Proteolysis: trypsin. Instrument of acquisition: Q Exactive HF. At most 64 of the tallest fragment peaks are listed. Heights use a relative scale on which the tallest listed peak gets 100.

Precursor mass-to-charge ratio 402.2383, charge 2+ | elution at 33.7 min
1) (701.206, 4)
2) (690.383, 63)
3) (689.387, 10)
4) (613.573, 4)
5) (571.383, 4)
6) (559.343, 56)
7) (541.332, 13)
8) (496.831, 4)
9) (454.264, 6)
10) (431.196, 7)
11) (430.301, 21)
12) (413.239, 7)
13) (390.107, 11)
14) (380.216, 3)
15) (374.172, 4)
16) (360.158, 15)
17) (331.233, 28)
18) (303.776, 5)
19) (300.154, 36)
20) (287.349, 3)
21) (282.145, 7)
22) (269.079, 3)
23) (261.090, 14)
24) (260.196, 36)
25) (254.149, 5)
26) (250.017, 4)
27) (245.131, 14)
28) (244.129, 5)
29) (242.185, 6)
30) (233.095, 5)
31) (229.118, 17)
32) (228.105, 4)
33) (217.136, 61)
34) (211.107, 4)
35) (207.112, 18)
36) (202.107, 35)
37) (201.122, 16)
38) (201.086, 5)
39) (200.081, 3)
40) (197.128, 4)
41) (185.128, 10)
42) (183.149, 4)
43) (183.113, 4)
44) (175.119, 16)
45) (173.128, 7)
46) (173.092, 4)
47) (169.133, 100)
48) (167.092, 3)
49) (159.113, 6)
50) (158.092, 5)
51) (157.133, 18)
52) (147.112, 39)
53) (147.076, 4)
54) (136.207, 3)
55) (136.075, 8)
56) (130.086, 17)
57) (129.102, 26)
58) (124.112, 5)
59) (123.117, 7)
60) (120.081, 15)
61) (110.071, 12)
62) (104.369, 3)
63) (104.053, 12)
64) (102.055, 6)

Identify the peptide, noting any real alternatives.
LMEVALK
Assignment confidence: firm

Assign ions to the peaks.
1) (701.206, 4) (?)
2) (690.383, 63) (y(6))
3) (689.387, 10) (?)
4) (613.573, 4) (?)
5) (571.383, 4) (?)
6) (559.343, 56) (y(5))
7) (541.332, 13) (y(5)-H2O)
8) (496.831, 4) (?)
9) (454.264, 6) (?)
10) (431.196, 7) (internal-MEVA)
11) (430.301, 21) (y(4))
12) (413.239, 7) (internal-EVAL)
13) (390.107, 11) (?)
14) (380.216, 3) (?)
15) (374.172, 4) (b(3))
16) (360.158, 15) (internal-MEV)
17) (331.233, 28) (y(3))
18) (303.776, 5) (?)
19) (300.154, 36) (internal-EVA)
20) (287.349, 3) (?)
21) (282.145, 7) (internal-EVA-H2O)
22) (269.079, 3) (?)
23) (261.090, 14) (internal-ME)
24) (260.196, 36) (y(2))
25) (254.149, 5) (?)
26) (250.017, 4) (?)
27) (245.131, 14) (b(2))
28) (244.129, 5) (?)
29) (242.185, 6) (y(2)-H2O)
30) (233.095, 5) (internal-ME-CO)
31) (229.118, 17) (internal-EV)
32) (228.105, 4) (?)
33) (217.136, 61) (a(2))
34) (211.107, 4) (internal-EV-H2O)
35) (207.112, 18) (?)
36) (202.107, 35) (?)
37) (201.122, 16) (internal-EV-CO)
38) (201.086, 5) (?)
39) (200.081, 3) (?)
40) (197.128, 4) (?)
41) (185.128, 10) (internal-AL)
42) (183.149, 4) (?)
43) (183.113, 4) (?)
44) (175.119, 16) (?)
45) (173.128, 7) (?)
46) (173.092, 4) (?)
47) (169.133, 100) (?)
48) (167.092, 3) (?)
49) (159.113, 6) (?)
50) (158.092, 5) (?)
51) (157.133, 18) (internal-AL-CO)
52) (147.112, 39) (y(1))
53) (147.076, 4) (?)
54) (136.207, 3) (?)
55) (136.075, 8) (?)
56) (130.086, 17) (y(1)-NH3)
57) (129.102, 26) (y(1)-H2O)
58) (124.112, 5) (?)
59) (123.117, 7) (?)
60) (120.081, 15) (?)
61) (110.071, 12) (?)
62) (104.369, 3) (?)
63) (104.053, 12) (imm. M)
64) (102.055, 6) (imm. E)